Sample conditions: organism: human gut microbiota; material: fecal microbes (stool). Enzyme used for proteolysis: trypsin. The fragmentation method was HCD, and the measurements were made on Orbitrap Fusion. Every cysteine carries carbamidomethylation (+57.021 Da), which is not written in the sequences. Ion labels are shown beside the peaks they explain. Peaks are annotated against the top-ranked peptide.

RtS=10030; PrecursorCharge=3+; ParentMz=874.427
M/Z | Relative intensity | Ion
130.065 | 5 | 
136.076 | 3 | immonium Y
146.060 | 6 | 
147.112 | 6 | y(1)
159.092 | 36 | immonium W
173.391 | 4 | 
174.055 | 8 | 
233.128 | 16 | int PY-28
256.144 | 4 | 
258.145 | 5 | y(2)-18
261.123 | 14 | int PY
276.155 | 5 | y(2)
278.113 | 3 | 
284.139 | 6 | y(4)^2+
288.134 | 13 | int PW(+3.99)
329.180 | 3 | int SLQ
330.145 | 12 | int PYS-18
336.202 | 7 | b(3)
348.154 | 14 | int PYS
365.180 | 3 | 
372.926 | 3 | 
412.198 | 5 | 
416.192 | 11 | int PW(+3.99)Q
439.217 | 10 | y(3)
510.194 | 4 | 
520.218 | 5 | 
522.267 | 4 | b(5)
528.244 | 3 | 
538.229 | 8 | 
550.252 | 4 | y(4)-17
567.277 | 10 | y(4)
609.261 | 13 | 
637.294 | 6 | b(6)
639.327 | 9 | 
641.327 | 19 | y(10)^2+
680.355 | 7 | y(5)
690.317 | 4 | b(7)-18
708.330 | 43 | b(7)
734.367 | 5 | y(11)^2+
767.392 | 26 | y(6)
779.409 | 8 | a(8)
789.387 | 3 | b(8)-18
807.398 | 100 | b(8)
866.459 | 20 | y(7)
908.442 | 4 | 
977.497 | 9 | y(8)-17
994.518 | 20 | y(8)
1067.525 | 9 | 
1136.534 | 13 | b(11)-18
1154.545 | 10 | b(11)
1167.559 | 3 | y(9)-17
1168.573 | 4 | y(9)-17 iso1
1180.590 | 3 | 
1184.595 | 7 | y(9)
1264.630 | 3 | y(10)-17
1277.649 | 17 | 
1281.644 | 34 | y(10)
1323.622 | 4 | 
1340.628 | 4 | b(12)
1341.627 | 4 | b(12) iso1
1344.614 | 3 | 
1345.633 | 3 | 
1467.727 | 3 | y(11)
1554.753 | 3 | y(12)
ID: VVHGEDAVPYSWPW(+3.99)QVSLQYEK (90%)
Modifications: oxidation to kynurenine on W14 | Elemental formula: C122H173N29O36 | Bond coverage: 17 of 21